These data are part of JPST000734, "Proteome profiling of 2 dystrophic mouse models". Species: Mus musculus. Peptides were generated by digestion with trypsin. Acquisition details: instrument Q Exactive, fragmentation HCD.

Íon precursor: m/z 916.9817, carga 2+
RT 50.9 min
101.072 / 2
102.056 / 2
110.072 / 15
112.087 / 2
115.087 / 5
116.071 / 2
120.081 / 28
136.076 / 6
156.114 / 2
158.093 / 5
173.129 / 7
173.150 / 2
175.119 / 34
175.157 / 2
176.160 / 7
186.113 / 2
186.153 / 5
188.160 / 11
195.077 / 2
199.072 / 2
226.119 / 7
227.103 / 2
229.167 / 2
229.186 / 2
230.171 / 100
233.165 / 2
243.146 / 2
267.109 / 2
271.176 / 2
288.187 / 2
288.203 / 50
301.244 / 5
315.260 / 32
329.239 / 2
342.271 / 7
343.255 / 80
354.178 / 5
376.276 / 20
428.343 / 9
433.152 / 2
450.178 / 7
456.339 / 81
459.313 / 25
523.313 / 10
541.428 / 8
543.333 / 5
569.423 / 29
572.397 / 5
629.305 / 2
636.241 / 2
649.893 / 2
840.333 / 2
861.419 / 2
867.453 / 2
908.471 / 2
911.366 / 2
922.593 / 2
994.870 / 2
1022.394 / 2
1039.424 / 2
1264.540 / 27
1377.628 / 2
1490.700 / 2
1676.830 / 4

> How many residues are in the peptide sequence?
14 residues long.

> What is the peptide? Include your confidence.
(tmt)-LLLPQQAGFGEC(cam)DR, 99%

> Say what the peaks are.
101.072 = immonium Q | 102.056 = immonium E | 112.087 = immonium R-NH3 | 120.081 = immonium F | 158.093 = y1-NH3 | 175.119 = y1 | 226.119 = int. PQ | 230.171 = whole tag | 315.260 = a1 | 343.255 = b1 | 354.178 = int. PQQ | 428.343 = a2 | 433.152 = y3-NH3 | 450.178 = y3 | 456.339 = b2 | 541.428 = a3 | 569.423 = b3 | 629.305 = int. PQQAGF | 636.241 = y5 | 840.333 = y7 | 908.471 = parent-NH3++ | 911.366 = y8 | 922.593 = b6 | 1022.394 = y9-NH3 | 1039.424 = y9 | 1264.540 = y11 | 1377.628 = y12 | 1490.700 = y13

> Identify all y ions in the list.
y1, y3, y5, y7, y8, y9, y11, y12 and y13.

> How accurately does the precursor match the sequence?
Calc. m/z 916.9800, error +1.9 ppm.

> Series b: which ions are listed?
b1, b2, b3 and b6.